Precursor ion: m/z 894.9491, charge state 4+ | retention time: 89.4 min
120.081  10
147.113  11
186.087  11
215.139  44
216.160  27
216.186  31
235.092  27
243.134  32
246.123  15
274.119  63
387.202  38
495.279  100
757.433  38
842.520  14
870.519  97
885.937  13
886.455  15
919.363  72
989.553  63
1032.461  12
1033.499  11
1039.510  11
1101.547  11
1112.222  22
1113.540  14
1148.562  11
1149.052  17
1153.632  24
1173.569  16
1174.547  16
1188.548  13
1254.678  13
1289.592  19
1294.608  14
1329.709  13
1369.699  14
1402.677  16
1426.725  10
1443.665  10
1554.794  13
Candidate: IEGYDDQVLITEHGDLGNSRFLDPRNQISFK
Match confidence: low
Other candidates: none in contention
Precursor neutral mass: 3575.767 Da
Explained peaks: 120.081 -> imm F, 147.113 -> y1, 215.139 -> a2, 243.134 -> b2, 495.279 -> y8²⁺, 989.553 -> y8, 1112.222 -> y29³⁺, 1294.608 -> b23²⁺

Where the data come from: Species of origin: Mus musculus. Conditions of this sample: strain: C57BL/10J; extract: SDS lysate, MED FASP LysC and trypsin digest. Peptides were generated by digestion with trypsin. Acquisition details: instrument Q Exactive HF, fragmentation HCD.